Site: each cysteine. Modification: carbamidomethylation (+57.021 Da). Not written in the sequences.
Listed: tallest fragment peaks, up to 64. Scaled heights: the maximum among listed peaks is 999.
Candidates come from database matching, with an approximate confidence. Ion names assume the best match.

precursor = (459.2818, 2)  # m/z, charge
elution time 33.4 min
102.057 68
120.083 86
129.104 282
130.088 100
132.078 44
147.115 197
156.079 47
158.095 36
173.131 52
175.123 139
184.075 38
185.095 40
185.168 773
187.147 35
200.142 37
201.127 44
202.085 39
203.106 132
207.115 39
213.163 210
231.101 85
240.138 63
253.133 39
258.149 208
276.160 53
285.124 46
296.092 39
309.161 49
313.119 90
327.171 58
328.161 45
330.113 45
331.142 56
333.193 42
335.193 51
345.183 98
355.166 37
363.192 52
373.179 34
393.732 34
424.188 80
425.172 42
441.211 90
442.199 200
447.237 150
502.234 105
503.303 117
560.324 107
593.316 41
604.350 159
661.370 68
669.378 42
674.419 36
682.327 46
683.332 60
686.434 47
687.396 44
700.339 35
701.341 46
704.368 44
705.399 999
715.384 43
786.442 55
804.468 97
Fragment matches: 158.095 (y1-NH3) | 175.123 (y1) | 185.168 (a2) | 213.163 (b2) | 393.732 (y7-H2O++) | 503.303 (y4) | 604.350 (y5) | 705.399 (y6) | 804.468 (y7)
Leading candidate: LVTTTNLR
Confidence: firm
Modified residues: none; Calculated mass: 916.5342 Da; Intensity explained: 40%; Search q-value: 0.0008; Protein match: DNA repair protein RecN (recN, A0A2X0RGG1); Protein's organism: Brochothrix thermosphacta; Measured neutral mass: 916.549 Da
Probable second peptide in the scan: ERTDPTLLNASR [z=3] - 333.193 (y3) | 447.237 (y4) | 502.234 (b4) | 560.324 (y5) | 700.339 (b6)

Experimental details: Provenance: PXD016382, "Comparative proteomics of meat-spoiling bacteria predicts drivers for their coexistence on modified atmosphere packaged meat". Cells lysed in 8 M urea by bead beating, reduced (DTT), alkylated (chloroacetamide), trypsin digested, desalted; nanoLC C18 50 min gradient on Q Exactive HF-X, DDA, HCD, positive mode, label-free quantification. Conditions of this sample: material: bacterial cells; medium: meat simulation medium; time: exponential growth phase. The digest was prepared with trypsin. The spectra come from Q Exactive HF-X, and fragmentation was by HCD.